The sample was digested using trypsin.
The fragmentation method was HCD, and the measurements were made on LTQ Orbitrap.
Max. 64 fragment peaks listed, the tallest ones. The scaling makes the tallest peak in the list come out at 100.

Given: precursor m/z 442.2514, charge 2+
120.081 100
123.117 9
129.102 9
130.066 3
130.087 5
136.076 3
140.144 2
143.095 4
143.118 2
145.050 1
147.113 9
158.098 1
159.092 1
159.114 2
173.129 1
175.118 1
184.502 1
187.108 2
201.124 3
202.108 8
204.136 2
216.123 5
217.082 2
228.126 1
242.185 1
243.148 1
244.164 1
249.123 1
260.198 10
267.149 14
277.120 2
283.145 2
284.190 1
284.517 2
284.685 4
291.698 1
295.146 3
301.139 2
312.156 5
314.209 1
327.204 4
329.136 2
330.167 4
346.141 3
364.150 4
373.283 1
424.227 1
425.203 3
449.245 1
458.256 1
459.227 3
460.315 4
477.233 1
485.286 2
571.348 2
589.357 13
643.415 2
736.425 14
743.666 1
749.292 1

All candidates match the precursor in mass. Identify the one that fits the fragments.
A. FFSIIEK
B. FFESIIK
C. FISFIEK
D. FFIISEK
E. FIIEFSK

Best fit: B
Matched b and y ion counts: 4 for A, 7 for B, 2 for C, 4 for D and 2 for E.

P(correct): 99%
Assignments: y1 = 147.113 | y2 = 260.198 | y3 = 373.283 | y4 = 460.315 | y5 = 589.357 | y6 = 736.425 | b2 = 295.146 | y1-H2O = 129.102 | y1-NH3 = 130.087 | y2-H2O = 242.185 | y5-H2O = 571.348 | a2 = 267.149 | int(SI-CO) = 173.129 | int(SI) = 201.124 | int(ES) = 217.082 | int(FE-CO) = 249.123 | int(FE) = 277.120 | int(ESI-H2O) = 312.156 | int(SII) = 314.209 | int(ESI) = 330.167 | int(FES-H2O) = 346.141 | int(FES) = 364.150 | int(FESI) = 477.233 | imm. F = 120.081